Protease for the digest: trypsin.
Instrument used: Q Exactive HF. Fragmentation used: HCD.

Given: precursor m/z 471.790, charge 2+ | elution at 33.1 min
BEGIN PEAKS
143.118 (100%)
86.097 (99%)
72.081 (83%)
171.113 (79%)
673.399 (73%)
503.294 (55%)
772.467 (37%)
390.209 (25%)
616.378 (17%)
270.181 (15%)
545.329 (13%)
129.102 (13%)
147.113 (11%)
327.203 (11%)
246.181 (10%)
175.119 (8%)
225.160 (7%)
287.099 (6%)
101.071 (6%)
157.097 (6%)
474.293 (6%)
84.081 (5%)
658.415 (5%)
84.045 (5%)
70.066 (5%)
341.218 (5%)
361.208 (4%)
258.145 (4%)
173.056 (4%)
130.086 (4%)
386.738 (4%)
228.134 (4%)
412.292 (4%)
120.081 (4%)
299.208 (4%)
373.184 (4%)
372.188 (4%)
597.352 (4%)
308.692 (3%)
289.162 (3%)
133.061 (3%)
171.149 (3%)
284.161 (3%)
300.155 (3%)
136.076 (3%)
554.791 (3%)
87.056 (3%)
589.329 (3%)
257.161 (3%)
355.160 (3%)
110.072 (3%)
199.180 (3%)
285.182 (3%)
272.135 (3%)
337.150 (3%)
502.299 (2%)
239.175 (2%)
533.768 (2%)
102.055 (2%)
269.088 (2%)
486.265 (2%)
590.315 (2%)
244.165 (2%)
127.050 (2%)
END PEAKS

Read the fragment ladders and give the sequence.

Precursor: m/z 471.790; charge: 2+; neutral mass: 941.565 Da.

y ions read from the C-terminal end; the starting point is water plus a proton (19.018):
y1 175.119: +156.101 = R
y2 289.162: +114.043 = N
y3 390.209: +101.047 = T
y4 503.294: +113.085 = L/I
y5 616.378: +113.084 = L/I
y6 673.399: +57.021 = G
y7 772.467: +99.068 = V
Interval from the last y ion to the full peptide (MH+): 170.11 = a gap consistent with A + V, or G + L/I

b series read N-terminus first; origin at a proton (1.007):
b2 171.113: +170.106 = a gap consistent with A + V, or G + L/I
b3 270.181: +99.068 = V
b4 327.203: +57.022 = G

Sequence with mass gaps: [gap 170.106]VGLLTNR. Any L could be I.

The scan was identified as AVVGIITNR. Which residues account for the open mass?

The gap of 170.106 is AV, calculated 170.106.
Calculated mass 941.566 Da; observed 941.565 Da.

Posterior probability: 99%
Fragment assignments: 72.081 = imm(V), 86.097 = imm(L/I), 87.056 = imm(N), 129.102 = int VG-CO, 143.118 = a_2, 157.097 = int VG, 171.113 = b_2, 175.119 = y_1, 270.181 = b_3, 272.135 = y_2-NH3, 289.162 = y_2, 299.208 = a_4, 308.692 = y_5^2, 327.203 = b_4, 373.184 = y_3-NH3, 386.738 = y_7^2, 390.209 = y_3, 486.265 = y_4-NH3, 503.294 = y_4, 616.378 = y_5, 673.399 = y_6, 772.467 = y_7